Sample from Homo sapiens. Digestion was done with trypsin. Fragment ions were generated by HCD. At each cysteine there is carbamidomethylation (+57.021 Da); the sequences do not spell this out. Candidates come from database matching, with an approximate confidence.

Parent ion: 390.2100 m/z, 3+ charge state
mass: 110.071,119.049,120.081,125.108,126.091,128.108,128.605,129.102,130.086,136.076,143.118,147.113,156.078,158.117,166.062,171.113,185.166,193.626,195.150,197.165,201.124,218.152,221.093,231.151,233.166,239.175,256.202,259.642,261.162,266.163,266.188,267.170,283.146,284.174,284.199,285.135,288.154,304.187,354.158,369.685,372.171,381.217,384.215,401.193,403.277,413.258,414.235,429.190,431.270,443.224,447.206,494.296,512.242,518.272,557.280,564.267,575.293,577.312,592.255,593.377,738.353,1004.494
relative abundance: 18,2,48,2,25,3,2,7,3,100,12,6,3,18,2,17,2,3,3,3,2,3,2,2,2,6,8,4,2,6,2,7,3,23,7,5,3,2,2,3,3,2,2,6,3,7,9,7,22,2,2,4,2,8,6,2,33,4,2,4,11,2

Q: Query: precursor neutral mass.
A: Neutral mass: 1167.608 Da; formula: (m/z − 1.00728) × 3.

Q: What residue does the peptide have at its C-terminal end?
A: Lysine, written K.

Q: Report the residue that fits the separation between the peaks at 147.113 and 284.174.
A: Observed difference: 137.061. Matching residue: histidine (H). Residue mass: 137.059.

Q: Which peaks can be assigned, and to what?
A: y1 +K (147.113); y2 +H (284.174); y4 +SF (518.272); y4(2+) (259.642); y5 +G (575.293); y5(2+) (288.154); y6 +Y (738.353); y6(2+) (369.685); b1 +[Acetyl]-K (171.113); b2 +I (284.199); b3 +F (431.270); b7(2+) (443.224); y1-H2O (129.102); y1-NH3 (130.086); y2-H2O (266.163); y5-H2O (557.280); b2-H2O (266.188); b2-NH3 (267.170); b3-H2O (413.258); b3-NH3 (414.235); b4-NH3 (577.312); b8-H2O (1004.494); a1 (143.118); a2 (256.202); a3 (403.277); int YG (221.093); int IF-CO (233.166); int IF (261.162); int FH (285.135); int SFH-H2O (354.158); int SFH (372.171); int GSFH (429.190); Imm-H (110.071); Imm-F (120.081); Imm-Y (136.076)

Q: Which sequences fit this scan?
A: [Acetyl]-KIFYGSFHK
Confidence in the match: 99%